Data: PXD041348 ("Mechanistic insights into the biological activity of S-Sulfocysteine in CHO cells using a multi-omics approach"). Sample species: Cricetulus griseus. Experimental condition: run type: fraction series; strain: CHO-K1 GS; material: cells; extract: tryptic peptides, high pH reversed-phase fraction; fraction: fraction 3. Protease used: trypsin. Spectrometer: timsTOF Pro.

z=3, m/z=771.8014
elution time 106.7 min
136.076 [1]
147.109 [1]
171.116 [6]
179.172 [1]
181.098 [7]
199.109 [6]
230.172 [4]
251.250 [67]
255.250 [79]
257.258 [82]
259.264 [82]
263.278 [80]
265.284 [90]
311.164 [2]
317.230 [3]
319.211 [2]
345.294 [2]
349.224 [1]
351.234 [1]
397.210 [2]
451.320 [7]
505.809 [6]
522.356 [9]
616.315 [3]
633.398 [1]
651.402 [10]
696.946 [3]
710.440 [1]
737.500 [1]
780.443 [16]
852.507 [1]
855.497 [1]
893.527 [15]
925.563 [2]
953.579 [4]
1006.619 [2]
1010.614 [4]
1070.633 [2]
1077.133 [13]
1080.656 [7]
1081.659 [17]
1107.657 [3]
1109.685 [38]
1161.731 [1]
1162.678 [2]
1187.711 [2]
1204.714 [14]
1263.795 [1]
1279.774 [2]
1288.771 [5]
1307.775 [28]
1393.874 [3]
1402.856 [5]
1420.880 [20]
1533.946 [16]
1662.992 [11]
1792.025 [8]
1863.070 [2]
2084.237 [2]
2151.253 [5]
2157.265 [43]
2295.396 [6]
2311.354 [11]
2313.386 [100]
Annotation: 451.320: y1 +K(+304.21), 522.356: y2 +A, 651.402: y3 +E, 780.443: y4 +E, 893.527: y5 +L, 1006.619: y6 +I, 1107.657: y7 +T, 1204.714: y8 +P, 953.579: b3 +(+304.21)-K(+304.21)SE, 1010.614: b4 +G, 505.809: b4++, 1109.685: b5 +V, 1307.775: b7 +PT, 1420.880: b8 +I, 1533.946: b9 +L, 1662.992: b10 +E, 1792.025: b11 +E, 1863.070: b12 +A, 633.398: y3-H2O, 1402.856: b8-H2O, 2313.386: precursor
Peptide: (+304.21)-K(+304.21)SEGVPTILEEAK(+304.21)
Chance of being right: 0.99
Other possibilities: none found
Modifications: a TMTpro tag on the N-terminus, a TMTpro tag on K1 and a TMTpro tag on K13; Molecular formula: C85[13C]21H180N18[15N]6O31; Precursor error: +2.2 ppm; Bond coverage: 10 of 12; Measured neutral mass: 2312.382 Da; Residues the ladder does not order: K1-E3